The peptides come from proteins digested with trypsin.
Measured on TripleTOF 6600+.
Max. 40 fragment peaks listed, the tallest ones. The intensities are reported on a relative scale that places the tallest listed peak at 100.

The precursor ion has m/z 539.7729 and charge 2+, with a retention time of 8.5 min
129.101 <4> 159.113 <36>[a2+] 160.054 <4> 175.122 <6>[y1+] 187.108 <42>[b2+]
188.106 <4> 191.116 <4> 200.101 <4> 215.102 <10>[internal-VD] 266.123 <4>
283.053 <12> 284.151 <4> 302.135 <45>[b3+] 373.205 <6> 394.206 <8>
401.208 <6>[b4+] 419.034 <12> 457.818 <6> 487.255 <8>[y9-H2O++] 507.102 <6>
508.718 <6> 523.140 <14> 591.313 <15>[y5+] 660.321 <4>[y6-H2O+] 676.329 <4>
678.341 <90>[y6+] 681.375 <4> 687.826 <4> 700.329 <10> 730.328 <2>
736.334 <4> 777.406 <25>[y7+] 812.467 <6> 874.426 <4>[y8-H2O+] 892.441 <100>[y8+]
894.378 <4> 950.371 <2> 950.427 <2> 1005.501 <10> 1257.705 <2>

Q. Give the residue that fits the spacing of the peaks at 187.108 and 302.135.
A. Spacing 115.027 -> aspartate (D), residue mass 115.027.

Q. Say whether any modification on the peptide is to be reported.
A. The answer is no.

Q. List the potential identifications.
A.
1. SVDVSESTVR (99%)

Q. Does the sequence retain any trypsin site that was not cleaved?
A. The peptide contains none.